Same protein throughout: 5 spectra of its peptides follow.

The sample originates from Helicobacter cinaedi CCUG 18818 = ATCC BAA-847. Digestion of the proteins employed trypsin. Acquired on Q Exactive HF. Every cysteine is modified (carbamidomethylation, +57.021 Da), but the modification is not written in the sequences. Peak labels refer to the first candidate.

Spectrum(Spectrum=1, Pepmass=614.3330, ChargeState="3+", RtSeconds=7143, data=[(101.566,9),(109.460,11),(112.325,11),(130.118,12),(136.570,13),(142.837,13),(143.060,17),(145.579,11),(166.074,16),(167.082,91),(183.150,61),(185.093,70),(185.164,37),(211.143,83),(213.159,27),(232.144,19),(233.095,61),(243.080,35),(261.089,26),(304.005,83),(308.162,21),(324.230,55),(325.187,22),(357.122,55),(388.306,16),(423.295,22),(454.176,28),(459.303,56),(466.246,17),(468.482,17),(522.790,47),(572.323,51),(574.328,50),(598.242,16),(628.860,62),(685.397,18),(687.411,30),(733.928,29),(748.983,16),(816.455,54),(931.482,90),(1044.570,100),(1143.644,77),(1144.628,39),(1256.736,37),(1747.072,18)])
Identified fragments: 232.144 (y2), 459.303 (y4), 574.328 (y5), 687.411 (y6), 816.455 (y7), 931.482 (y8), 466.246 (y8++), 1044.570 (y9), 522.790 (y9++), 1143.644 (y10), 572.323 (y10++), 1256.736 (y11), 628.860 (y11++), 685.397 (y12++), 733.928 (y13++), 261.089 (b2), 243.080 (b2-H2O), 357.122 (b3-H2O), 454.176 (b4-H2O), 233.095 (a2), 183.150 (PL-CO internal), 185.164 (IV-CO internal), 211.143 (PL internal), 213.159 (IV internal), 324.230 (PLI internal), 325.187 (NPL internal), 423.295 (PLIV internal)
Sequence: EMNPLIVLDEIDKVGR
Chance of being right: 0.99
Other contenders: none close

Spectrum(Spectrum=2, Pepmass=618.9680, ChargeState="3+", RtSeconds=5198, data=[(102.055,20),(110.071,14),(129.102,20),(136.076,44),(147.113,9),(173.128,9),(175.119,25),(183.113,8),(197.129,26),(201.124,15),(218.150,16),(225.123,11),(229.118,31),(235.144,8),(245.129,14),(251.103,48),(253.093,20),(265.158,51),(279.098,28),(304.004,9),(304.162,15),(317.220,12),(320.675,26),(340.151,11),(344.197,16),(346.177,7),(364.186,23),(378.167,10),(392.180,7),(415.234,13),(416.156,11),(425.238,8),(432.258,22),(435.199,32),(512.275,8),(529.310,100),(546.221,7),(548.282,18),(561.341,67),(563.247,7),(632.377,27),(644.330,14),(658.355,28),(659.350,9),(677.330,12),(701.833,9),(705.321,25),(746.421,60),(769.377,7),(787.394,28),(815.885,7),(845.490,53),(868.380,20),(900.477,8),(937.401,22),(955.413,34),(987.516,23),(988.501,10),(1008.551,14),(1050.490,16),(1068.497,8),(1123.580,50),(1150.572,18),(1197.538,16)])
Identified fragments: 175.119 (y1), 304.162 (y2), 432.258 (y3), 529.310 (y4), 265.158 (y4++), 658.355 (y5), 787.394 (y6), 900.477 (y7), 987.516 (y8), 1150.572 (y9), 701.833 (y11++), 815.885 (y13++), 225.123 (b2), 340.151 (b3), 705.321 (b6), 868.380 (b7), 955.413 (b8), 1068.497 (b9), 1197.538 (b10), 415.234 (y3-NH3), 320.675 (y5-H2O++), 769.377 (y6-H2O), 937.401 (b8-H2O), 1050.490 (b9-H2O), 197.129 (a2), 677.330 (a6), 173.128 (SL-CO internal), 183.113 (SL-H2O internal), 201.124 (SL internal), 229.118 (LD internal), 251.103 (YS internal), 253.093 (DH internal), 346.177 (YSL-H2O internal), 364.186 (YSL internal), 416.156 (DHY internal), 102.055 (immonium E), 110.071 (immonium H), 136.076 (immonium Y)
Sequence: [-17.0265]-QLDIDHYSLEEPKER
Chance of being right: 0.99
Other contenders: none close

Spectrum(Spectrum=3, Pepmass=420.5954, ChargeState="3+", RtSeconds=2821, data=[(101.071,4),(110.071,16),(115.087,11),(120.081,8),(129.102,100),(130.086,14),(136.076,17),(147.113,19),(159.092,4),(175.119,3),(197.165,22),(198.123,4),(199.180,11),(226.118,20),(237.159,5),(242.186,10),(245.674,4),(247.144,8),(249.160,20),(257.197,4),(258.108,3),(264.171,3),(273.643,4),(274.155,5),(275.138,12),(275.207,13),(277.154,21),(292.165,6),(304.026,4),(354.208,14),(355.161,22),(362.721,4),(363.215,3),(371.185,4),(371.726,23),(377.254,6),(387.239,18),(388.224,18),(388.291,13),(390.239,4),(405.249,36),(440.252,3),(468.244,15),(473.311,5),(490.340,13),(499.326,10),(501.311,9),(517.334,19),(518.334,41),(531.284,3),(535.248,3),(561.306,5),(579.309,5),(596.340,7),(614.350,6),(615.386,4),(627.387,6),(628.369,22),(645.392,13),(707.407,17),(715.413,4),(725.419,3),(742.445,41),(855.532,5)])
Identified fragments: 147.113 (y1), 275.207 (y2), 388.291 (y3), 517.334 (y4), 645.392 (y5), 742.445 (y6), 371.726 (y6++), 855.532 (y7), 292.165 (b2), 405.249 (b3), 518.334 (b4), 615.386 (b5), 129.102 (y1-H2O), 130.086 (y1-NH3), 257.197 (y2-H2O), 499.326 (y4-H2O), 627.387 (y5-H2O), 628.369 (y5-NH3), 725.419 (y6-NH3), 362.721 (y6-H2O++), 274.155 (b2-H2O), 275.138 (b2-NH3), 387.239 (b3-H2O), 388.224 (b3-NH3), 501.311 (b4-NH3), 264.171 (a2), 377.254 (a3), 490.340 (a4), 198.123 (PQ-CO internal), 226.118 (PQ internal), 242.186 (LK internal), 249.160 (YL-CO internal), 258.108 (QE internal), 277.154 (YL internal), 355.161 (PQE internal), 390.239 (YLI internal), 468.244 (IPQE internal), 596.340 (PQELK internal), 101.071 (immonium Q), 136.076 (immonium Y)
Sequence: KYLIPQELKK
Chance of being right: 0.99
Other contenders: none close

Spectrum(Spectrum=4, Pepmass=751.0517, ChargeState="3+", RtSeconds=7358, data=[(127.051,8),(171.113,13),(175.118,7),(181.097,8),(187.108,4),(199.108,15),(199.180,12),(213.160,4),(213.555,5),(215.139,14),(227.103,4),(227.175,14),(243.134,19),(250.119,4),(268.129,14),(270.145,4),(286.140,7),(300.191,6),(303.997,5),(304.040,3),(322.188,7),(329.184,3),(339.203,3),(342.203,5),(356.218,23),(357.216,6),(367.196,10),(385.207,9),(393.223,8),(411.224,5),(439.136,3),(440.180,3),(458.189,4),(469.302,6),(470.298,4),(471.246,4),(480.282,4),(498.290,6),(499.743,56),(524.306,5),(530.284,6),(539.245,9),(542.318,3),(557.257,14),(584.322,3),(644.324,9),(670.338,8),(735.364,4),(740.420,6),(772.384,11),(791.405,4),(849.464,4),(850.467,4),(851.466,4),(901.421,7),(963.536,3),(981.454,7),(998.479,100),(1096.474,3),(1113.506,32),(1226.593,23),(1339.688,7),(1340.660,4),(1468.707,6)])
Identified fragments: 175.118 (y1), 322.188 (y2), 393.223 (y3), 530.284 (y4), 644.324 (y5), 772.384 (y6), 901.421 (y7), 998.479 (y8), 499.743 (y8++), 1113.506 (y9), 1226.593 (y10), 1339.688 (y11), 1468.707 (y12), 791.405 (y13++), 458.189 (b5), 557.257 (b6), 670.338 (b7), 981.454 (y8-NH3), 1096.474 (y9-NH3), 440.180 (b5-H2O), 539.245 (b6-H2O), 171.113 (PT-CO internal), 181.097 (PT-H2O internal), 187.108 (SV internal), 199.108 (PT internal), 199.180 (LL-CO internal), 213.160 (VL internal), 215.139 (LE-CO internal), 227.103 (PE internal), 227.175 (LL internal), 243.134 (LE internal), 268.129 (PTS-H2O internal), 286.140 (PTS internal), 300.191 (SVL internal), 342.203 (ILD internal), 356.218 (LLE internal), 385.207 (PTSV internal), 469.302 (LLEI internal), 471.246 (EILD internal), 498.290 (PTSVL internal)
Sequence: GDPTSVLLEILDPEQNHAFR
Chance of being right: 0.99
Other contenders: none close

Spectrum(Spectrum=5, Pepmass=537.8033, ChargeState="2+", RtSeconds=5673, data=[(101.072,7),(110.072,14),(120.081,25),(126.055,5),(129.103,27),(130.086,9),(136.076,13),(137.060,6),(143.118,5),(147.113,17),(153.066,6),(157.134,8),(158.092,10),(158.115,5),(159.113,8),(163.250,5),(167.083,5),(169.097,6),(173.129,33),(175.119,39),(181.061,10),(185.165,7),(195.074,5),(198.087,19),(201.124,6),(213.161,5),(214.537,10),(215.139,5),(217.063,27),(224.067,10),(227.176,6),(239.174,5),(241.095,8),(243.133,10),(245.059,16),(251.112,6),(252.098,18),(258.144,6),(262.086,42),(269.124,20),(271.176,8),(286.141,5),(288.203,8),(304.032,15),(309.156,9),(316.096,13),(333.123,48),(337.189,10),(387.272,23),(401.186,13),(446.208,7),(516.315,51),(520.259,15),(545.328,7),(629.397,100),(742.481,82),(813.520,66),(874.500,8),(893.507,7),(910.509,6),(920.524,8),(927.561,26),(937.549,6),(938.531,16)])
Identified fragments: 175.119 (y1), 288.203 (y2), 387.272 (y3), 516.315 (y4), 629.397 (y5), 742.481 (y6), 813.520 (y7), 927.561 (y8), 262.086 (b2), 333.123 (b3), 446.208 (b4), 158.092 (y1-NH3), 271.176 (y2-NH3), 198.087 (b2-CH4SO), 245.059 (b2-NH3), 269.124 (b3-CH4SO), 316.096 (b3-NH3), 185.165 (VL-CO internal), 213.161 (VL internal), 215.139 (LE-CO internal), 227.176 (LL internal), 243.133 (LE internal)
Sequence: M[+15.9949]NALLEVLR
Chance of being right: 0.99
Other contenders: none close

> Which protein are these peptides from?
Lon protease (lon, A0AAI8ML68).

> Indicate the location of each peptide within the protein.
MNALLEVLR (124-132), QLDIDHYSLEEPKER (318-332), EMNPLIVLDEIDKVGR (433-448), GDPTSVLLEILDPEQNHAFR (452-471), KYLIPQELKK (523-532).

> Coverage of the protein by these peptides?
Covered residues: 70/802 (9%).